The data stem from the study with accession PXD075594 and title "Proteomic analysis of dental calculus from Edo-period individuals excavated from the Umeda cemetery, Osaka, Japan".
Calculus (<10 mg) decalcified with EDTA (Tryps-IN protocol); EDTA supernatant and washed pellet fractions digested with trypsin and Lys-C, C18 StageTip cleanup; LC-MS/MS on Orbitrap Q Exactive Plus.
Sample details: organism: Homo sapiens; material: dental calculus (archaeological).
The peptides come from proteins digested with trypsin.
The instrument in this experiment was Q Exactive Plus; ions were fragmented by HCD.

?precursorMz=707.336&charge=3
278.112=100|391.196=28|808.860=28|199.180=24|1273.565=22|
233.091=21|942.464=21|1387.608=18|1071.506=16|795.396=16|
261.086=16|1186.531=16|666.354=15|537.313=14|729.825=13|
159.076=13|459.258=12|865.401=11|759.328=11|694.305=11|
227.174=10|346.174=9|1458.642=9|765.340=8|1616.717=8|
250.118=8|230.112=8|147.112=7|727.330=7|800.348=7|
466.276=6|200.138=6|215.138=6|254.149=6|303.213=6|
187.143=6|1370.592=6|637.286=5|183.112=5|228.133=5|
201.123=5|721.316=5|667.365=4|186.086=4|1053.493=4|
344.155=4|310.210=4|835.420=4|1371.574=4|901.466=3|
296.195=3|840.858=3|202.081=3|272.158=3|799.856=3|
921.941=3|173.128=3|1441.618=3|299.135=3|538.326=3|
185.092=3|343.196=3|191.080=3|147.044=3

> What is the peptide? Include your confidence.
YNLISAANSDEFEEAYRK [0.99]

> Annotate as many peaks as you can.
147.112,y1+
303.213,y2+
466.276,y3+
537.313,y4+
666.354,y5+
795.396,y6+
942.464,y7+
1071.506,y8+
1186.531,y9+
1273.565,y10+
637.286,y10++
1387.608,y11+
694.305,y11++
1458.642,y12+
729.825,y12++
765.340,y13++
1616.717,y14+
808.860,y14++
865.401,y15++
921.941,y16++
278.112,b2+
391.196,b3+
1053.493,y8-H2O+
1370.592,y11-NH3+
1441.618,y12-NH3+
721.316,y12-NH3++
799.856,y14-H2O++
800.348,y14-NH3++
261.086,b2-NH3+
250.118,a2+
159.076,internal SA
173.128,internal IS-CO
183.112,internal IS-H2O
186.086,internal AN
199.180,internal LI-CO
200.138,internal NL-CO
201.123,internal IS
202.081,internal NS
227.174,internal LI
228.133,internal NL
230.112,internal SAA
254.149,internal ISA-H2O
272.158,internal ISA
343.196,internal ISAA
344.155,internal SAAN

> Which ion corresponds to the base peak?
The peak at m/z 278.112 is the ion b2+, which here means the first 2 residues (YN), charge 1+.